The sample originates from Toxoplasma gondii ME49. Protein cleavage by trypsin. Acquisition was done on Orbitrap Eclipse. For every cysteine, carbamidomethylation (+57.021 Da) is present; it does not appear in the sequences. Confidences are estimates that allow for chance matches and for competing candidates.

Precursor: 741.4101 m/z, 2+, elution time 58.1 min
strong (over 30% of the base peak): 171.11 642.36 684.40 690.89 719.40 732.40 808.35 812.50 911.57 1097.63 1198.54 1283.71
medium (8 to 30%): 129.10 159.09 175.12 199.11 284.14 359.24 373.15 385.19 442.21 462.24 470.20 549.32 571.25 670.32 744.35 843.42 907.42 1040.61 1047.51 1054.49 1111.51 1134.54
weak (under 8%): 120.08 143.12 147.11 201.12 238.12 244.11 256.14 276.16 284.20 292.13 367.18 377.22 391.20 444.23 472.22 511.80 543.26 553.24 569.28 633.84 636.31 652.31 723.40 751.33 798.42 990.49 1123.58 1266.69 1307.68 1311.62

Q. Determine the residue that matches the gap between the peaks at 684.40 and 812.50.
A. A gap of 128.10 fits lysine (K), residue mass 128.09.

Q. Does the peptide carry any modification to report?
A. None to report.

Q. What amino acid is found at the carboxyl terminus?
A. R = arginine.

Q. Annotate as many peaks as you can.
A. {"175.12": "y1+ +R", "359.24": "y3+ +AI", "684.40": "y6+ +PVE", "812.50": "y7+ +K", "911.57": "y8+ +V", "1040.61": "y9+ +E", "1097.63": "y10+ +G", "549.32": "y10++", "1283.71": "y11+ +W", "642.36": "y11++", "690.89": "y12++ +P", "199.11": "b2+ +TP", "385.19": "b3+ +W", "442.21": "b4+ +G", "571.25": "b5+ +E", "670.32": "b6+ +V", "798.42": "b7+ +K", "1123.58": "b10+ +PVE", "511.80": "y9-H2O++", "1266.69": "y11-NH3+", "633.84": "y11-NH3++", "367.18": "b3-H2O+", "553.24": "b5-H2O+", "652.31": "b6-H2O+", "391.20": "b7-NH3++", "171.11": "a2+", "732.40": "parent-H2O++", "244.11": "int WG", "256.14": "int PW-CO", "284.14": "int PW", "373.15": "int WGE", "470.20": "int PWGE", "472.22": "int WGEV", "159.09": "immonium W"}

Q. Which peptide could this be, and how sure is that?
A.
#1 TPWGEVKPVEAIR (confidence 0.99)

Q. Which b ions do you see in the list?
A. b2, b3, b4, b5, b6, b7 and b10.

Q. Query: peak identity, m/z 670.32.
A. That's b6+ at m/z 670.32, in other words the first 6 residues (TPWGEV), charge 1+.

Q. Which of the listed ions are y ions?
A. y1, y3, y6, y7, y8, y9, y10, y11 and y12.